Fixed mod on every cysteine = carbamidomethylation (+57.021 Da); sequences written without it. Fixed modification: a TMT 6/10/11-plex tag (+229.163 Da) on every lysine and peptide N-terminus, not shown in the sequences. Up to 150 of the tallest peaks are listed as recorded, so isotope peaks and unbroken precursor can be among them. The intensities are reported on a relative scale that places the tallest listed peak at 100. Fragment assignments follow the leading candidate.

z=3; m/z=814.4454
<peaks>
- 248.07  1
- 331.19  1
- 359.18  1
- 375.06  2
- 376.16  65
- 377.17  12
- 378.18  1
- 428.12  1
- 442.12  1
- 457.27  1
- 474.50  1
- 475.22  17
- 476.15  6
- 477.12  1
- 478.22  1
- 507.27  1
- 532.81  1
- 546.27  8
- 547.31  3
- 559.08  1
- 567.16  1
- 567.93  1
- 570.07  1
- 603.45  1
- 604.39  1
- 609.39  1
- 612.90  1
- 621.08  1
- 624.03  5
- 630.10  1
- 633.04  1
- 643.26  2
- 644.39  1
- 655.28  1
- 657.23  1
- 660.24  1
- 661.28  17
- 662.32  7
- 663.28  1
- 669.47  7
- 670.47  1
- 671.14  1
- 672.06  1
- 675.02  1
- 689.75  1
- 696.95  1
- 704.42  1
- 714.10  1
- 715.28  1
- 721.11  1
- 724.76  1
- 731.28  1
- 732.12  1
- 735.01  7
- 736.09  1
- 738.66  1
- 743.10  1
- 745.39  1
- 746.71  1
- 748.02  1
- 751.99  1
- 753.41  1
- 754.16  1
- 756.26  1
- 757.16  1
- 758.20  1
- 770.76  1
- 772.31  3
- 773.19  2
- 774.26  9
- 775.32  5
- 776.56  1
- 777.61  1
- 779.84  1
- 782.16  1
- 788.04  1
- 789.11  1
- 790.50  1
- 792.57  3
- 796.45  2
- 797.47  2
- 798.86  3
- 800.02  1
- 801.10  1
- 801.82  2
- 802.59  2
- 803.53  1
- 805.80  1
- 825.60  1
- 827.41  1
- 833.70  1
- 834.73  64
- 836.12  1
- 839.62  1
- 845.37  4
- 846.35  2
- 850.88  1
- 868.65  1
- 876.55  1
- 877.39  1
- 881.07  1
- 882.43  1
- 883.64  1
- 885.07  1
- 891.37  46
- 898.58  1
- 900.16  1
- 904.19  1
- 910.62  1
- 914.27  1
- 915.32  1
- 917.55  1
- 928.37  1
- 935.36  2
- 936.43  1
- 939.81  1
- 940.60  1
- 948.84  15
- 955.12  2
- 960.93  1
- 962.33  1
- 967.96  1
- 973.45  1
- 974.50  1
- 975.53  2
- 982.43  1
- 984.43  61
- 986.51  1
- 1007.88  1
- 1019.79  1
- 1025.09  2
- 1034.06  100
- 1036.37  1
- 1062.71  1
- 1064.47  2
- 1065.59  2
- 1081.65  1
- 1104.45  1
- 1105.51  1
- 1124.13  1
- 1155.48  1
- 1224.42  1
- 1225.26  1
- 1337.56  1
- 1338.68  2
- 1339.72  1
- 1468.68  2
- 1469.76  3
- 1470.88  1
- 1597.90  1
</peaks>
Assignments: 376.16 [y1], 834.73 [b12++], 984.43 [b15++], 891.37 [b13++], 661.28 [y4], 475.22 [y2], 948.84 [b14++], 377.17 [y1 isotope], 774.26 [y5], 546.27 [y3], 669.47 [b9++], 662.32 [y4 isotope], 735.01 [b10++], 476.15 [y2 isotope], 775.32 [y5 isotope], 845.37 [y6], 772.31 [b5], 798.86 [b11++], 547.31 [y3 isotope], 643.26 [y4-H2O], 846.35 [y6 isotope], 773.19 [b5 isotope], 644.39 [y4-H2O isotope]
Interpretation: LVQTTYECLMQAIDAVK [99%]
PTMs: only the fixed ones | Monoisotopic mass: 2440.3111 Da | Intensity explained: 61% | Bond coverage: 9 of 16 | Measured neutral mass: 2440.314 Da | Residues whose order the peaks leave open: L1-T5, Y6-L9

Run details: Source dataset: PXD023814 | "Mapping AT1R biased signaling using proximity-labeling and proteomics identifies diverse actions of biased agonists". The sample was prepared from Homo sapiens. Doxycycline-induced AT1R-APEX cells, biotin-phenol/H2O2 labeling, TCA precipitation, streptavidin enrichment, LysC/trypsin on-bead digestion, SL-TMT labeling and pooling, Sep-Pak C18; Orbitrap Fusion / Fusion Lumos LC-MS/MS. Conditions of this sample: material: cells (streptavidin-enriched proximity-labeled proteins); genotype: doxycycline-inducible AT1R-APEX overexpression; extract: biotin-streptavidin enrichment; method: TMT multiplexed labeling, Orbitrap. Proteins were cut into peptides with trypsin. Fragmentation | CID. Fragment m/z values are accurate only to about 0.5.